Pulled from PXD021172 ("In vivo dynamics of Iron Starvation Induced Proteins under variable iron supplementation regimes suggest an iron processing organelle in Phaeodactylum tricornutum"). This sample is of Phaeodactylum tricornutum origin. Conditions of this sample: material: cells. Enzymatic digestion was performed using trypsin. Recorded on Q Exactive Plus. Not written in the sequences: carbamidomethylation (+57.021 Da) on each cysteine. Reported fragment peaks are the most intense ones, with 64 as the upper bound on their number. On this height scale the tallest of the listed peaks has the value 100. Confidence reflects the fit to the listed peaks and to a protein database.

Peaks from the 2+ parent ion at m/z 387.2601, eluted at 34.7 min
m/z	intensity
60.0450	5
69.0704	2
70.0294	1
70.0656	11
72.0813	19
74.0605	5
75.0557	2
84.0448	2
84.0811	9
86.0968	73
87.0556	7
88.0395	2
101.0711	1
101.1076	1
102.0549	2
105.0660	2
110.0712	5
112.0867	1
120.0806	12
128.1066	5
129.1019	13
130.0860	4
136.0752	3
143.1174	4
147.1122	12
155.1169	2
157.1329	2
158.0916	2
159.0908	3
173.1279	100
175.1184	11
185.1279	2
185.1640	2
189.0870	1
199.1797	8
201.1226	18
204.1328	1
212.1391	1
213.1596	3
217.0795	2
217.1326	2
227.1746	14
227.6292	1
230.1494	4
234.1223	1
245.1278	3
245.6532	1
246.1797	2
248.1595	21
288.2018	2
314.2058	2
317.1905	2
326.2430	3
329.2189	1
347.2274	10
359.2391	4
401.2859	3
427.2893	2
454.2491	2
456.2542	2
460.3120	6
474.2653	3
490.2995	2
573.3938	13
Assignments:
147.1122,y1
248.1595,y2
347.2274,y3
460.3120,y4
573.3938,y5
201.1226,b2
314.2058,b3
427.2893,b4
129.1019,y1-H2O
130.0860,y1-NH3
230.1494,y2-H2O
329.2189,y3-H2O
60.0450,a1
173.1279,a2
185.1640,internal LV-CO
199.1797,internal IL-CO
213.1596,internal LV
227.1746,internal IL
326.2430,internal LLV
72.0813,imm V
74.0605,imm T
84.0811,imm K-NH3
86.0968,imm L/I
101.1076,imm K
Best hit: SILLVTK (95%)
Elemental formula: C36H68N8O10
Calculated monoisotopic mass: 772.5058 Da
Intensity explained: 75%
Protein match: Uncharacterized protein (PHATRDRAFT_36180, B7G0L7)
Taxon: Phaeodactylum tricornutum
Neutral mass: 772.506 Da
Order taken from the database: S1-I2